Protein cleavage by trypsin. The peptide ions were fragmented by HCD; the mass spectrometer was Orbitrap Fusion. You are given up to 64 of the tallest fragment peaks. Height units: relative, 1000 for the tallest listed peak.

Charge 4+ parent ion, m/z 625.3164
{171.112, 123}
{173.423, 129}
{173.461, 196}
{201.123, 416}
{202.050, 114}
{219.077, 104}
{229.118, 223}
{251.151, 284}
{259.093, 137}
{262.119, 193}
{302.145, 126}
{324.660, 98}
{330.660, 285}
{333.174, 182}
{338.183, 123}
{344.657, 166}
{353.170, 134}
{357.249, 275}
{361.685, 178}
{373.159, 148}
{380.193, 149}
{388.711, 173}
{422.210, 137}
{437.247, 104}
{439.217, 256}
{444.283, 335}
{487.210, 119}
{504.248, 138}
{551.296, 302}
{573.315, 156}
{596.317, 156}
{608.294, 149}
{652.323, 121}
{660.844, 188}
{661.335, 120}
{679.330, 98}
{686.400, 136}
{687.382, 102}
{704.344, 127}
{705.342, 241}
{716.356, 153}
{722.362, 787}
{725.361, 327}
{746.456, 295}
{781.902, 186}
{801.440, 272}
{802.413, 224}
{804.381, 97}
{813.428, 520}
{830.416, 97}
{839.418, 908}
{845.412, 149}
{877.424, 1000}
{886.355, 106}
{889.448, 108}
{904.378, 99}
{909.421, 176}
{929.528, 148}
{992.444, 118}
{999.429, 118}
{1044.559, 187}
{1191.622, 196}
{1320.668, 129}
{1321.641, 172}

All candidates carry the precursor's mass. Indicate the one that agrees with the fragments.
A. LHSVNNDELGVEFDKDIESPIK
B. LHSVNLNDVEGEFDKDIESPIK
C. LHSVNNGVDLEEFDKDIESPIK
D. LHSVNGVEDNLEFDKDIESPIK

Candidate C, LHSVNNGVDLEEFDKDIESPIK. Matched b and y ions: 17 for A, 15 for B, 20 for C and 15 for D.

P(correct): 0.99
Assignments: y14 2+ 839.418, b7 722.362, internal DL-CO 201.123, y4 444.283, y12 2+ 725.361, b5 551.296, b2 251.151, y3 357.249, y7 801.440, b7-NH3 705.342, internal DL 229.118, y10 1191.622, y11 2+ 660.844, y9 1044.559, y13 2+ 781.902, b6 2+ 333.174, b7 2+ 361.685, y10 2+ 596.317, y12-H2O 2+ 716.356, y8 929.528, internal EE 259.093, y6 686.400, b7-NH3 2+ 353.170, y11 1320.668, b7-H2O 704.344, b3 338.183, y11-NH3 2+ 652.323, b4 437.247, b6-NH3 2+ 324.660, y14-H2O 2+ 830.416